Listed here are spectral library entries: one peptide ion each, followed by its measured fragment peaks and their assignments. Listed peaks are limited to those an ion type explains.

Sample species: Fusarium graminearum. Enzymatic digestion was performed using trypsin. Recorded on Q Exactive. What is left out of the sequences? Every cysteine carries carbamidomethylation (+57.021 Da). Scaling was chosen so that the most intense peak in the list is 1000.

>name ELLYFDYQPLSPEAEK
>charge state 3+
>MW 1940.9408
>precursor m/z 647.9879
mz  RA  ion
870.460  1000  y8
136.076  946  immonium Y
573.290  556  y5
235.108  545  int FD-CO
263.103  455  int FD
660.322  416  y6
215.140  308  a2
243.135  296  b2
426.168  281  int YFD
773.406  187  y7
356.218  169  b3
435.735  147  y8++
338.209  136  b3-H2O
427.183  129  int PEAE
292.130  124  int YQ
347.192  114  y3
781.382  114  b6
249.160  111  int LY-CO
277.155  94  int LY
227.103  91  int PE
147.113  90  y1
642.310  85  parent-NH3+++
END
How sure: high, 99%

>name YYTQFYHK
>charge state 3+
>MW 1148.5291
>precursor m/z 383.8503
mz  RA  ion
136.076  1000  immonium Y
110.072  122  immonium H
284.172  93  y2
120.081  83  immonium F
299.139  75  a2
84.082  72  immonium K-NH3
594.306  58  y4
266.162  54  y2-H2O
84.045  51  immonium Q-NH3
237.124  50  int YT-CO
301.130  46  int YH
147.113  44  y1
129.103  44  y1-H2O
447.237  40  y3
101.072  35  immonium Q
705.339  34  y5-NH3
130.087  34  y1-NH3
230.114  33  int TQ
823.412  29  y6
353.172  27  y5-NH3++
722.364  22  y5
327.134  17  b2
265.119  15  int YT
412.207  15  y6++
377.183  14  int TQF
273.135  13  int YH-CO
END
How sure: high, 99%

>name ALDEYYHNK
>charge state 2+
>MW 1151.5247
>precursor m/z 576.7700
mz  RA  ion
157.134  1000  a2
86.097  935  immonium L/I
110.072  395  immonium H
968.418  267  y7
129.103  249  y1-H2O
185.129  244  b2
147.113  227  y1
398.214  222  y3
136.076  222  immonium Y
84.082  212  immonium K-NH3
724.340  168  y5
261.156  144  y2
245.077  137  int DE
561.279  137  y4
130.087  133  y1-NH3
252.110  110  int HN
300.156  93  b3
84.045  82  immonium E-H2O
229.118  80  int LD
217.082  73  int DE-CO
951.387  70  y7-NH3
301.130  68  int YH
END
How sure: high, 99%